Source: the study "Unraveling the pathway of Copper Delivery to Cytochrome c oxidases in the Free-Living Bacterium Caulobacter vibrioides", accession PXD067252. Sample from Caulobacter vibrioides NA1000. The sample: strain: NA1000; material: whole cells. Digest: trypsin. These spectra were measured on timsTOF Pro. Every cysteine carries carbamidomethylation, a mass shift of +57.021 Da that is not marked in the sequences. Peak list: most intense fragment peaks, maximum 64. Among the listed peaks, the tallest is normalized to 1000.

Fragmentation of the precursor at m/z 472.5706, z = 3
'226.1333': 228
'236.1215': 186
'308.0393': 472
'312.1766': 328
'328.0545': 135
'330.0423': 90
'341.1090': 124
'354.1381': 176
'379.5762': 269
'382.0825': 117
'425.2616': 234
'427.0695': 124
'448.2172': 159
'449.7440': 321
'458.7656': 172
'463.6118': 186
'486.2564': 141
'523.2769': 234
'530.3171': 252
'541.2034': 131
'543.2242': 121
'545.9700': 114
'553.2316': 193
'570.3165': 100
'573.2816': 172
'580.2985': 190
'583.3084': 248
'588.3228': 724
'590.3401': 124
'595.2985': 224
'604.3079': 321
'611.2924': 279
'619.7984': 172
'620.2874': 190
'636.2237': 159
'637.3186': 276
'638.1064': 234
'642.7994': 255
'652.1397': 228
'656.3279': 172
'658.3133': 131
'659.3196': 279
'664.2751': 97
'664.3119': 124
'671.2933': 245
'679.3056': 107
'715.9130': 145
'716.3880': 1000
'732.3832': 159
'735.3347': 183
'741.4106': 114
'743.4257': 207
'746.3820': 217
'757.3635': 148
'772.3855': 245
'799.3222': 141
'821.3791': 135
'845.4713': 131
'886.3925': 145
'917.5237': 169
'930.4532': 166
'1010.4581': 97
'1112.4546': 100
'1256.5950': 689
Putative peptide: AANDEAKQYLHR
Confidence in the match: 99%
Modifications: none
Error: -3.8 ppm
Intensity explained: 30%
Species: Caulobacter vibrioides
Observed mass: 1414.690 Da
Explained peaks:
'226.1333': 228 ?
'236.1215': 186 ?
'308.0393': 472 ?
'312.1766': 328 y2
'328.0545': 135 ?
'330.0423': 90 ?
'341.1090': 124 ?
'354.1381': 176 b4-H2O
'379.5762': 269 ?
'382.0825': 117 ?
'425.2616': 234 y3
'427.0695': 124 ?
'448.2172': 159 ?
'449.7440': 321 y7-NH3^2
'458.7656': 172 ?
'463.6118': 186 ?
'486.2564': 141 ?
'523.2769': 234 ?
'530.3171': 252 ?
'541.2034': 131 ?
'543.2242': 121 ?
'545.9700': 114 ?
'553.2316': 193 ?
'570.3165': 100 y4-H2O
'573.2816': 172 ?
'580.2985': 190 y9^2
'583.3084': 248 ?
'588.3228': 724 y4
'590.3401': 124 ?
'595.2985': 224 ?
'604.3079': 321 ?
'611.2924': 279 ?
'619.7984': 172 ?
'620.2874': 190 ?
'636.2237': 159 ?
'637.3186': 276 y10^2
'638.1064': 234 ?
'642.7994': 255 ?
'652.1397': 228 ?
'656.3279': 172 ?
'658.3133': 131 ?
'659.3196': 279 ?
'664.2751': 97 ?
'664.3119': 124 y11-NH3^2
'671.2933': 245 ?
'679.3056': 107 ?
'715.9130': 145 ?
'716.3880': 1000 y5
'732.3832': 159 ?
'735.3347': 183 ?
'741.4106': 114 ?
'743.4257': 207 ?
'746.3820': 217 ?
'757.3635': 148 ?
'772.3855': 245 ?
'799.3222': 141 ?
'821.3791': 135 ?
'845.4713': 131 ?
'886.3925': 145 ?
'917.5237': 169 ?
'930.4532': 166 ?
'1010.4581': 97 ?
'1112.4546': 100 ?
'1256.5950': 689 y10-NH3